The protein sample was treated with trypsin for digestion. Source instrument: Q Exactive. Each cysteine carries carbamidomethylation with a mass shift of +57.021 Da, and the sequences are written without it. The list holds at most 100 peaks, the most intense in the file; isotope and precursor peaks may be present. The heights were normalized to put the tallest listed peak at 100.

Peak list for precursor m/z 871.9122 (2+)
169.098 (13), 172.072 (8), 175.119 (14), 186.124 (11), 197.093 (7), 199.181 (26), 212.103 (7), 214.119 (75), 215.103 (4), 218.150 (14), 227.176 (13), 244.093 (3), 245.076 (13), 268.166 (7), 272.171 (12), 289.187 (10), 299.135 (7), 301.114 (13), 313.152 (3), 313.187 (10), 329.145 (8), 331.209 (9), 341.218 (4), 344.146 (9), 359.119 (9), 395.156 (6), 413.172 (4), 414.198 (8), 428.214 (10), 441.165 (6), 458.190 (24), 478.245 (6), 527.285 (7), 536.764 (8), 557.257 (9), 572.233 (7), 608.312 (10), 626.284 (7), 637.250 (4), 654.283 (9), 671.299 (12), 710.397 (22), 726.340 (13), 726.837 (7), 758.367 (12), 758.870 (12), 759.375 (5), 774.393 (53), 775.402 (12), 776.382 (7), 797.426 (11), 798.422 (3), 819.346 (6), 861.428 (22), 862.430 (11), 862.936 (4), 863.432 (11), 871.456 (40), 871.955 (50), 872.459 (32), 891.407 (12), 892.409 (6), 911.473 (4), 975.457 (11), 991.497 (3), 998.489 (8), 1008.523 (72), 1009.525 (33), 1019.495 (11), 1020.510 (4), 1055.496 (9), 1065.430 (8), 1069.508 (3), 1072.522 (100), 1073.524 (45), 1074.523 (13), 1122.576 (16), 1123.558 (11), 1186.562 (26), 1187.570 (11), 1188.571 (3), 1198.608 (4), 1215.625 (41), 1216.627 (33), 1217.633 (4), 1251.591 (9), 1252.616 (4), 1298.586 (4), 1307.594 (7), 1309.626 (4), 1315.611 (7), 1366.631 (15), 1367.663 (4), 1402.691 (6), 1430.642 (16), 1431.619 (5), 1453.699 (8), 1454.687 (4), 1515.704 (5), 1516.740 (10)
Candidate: VNVDENPNSPAQM(ox)GVR (0.99)
Formula: C70H115N23O27S
Theoretical neutral mass: 1741.8053 Da
Mass error: +2.6 ppm
Share of listed intensity explained: 53%
Backbone bonds with an ion: 10 of 15
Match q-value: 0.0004
Measured neutral mass: 1741.810 Da
Stretches of unproven order: V1-N2, P7-N8, P10-Q12, G14-V15
Fragment ions: y1 at 175.119; a2 at 186.124; b2-NH3 at 197.093; b2 at 214.119; internal PNS at 299.135; b3 at 313.187; internal NVD at 329.145; y3 at 331.209; internal VDE at 344.146; internal DEN at 359.119; b4 at 428.214; internal NVDE at 458.190; y4 at 478.245; y10²⁺ at 536.764; b5 at 557.257; b6 at 671.299; y7-CH4SO at 710.397; y7 at 774.393; y7 isotope at 775.402; y8-CH4SO at 797.426; y8-CH4SO isotope at 798.422; y8 at 861.428; y8 isotope at 862.430; y8 2nd isotope at 863.432; y9-CH4SO at 911.473; y10-CH4SO at 1008.523; y10-CH4SO isotope at 1009.525; y10-NH3 at 1055.496; y10 at 1072.522; y10 isotope at 1073.524; y10 2nd isotope at 1074.523; y11 at 1186.562; y11 isotope at 1187.570; y11 2nd isotope at 1188.571; y12-NH3 at 1298.586; y12 at 1315.611; y13-CH4SO at 1366.631; y13 at 1430.642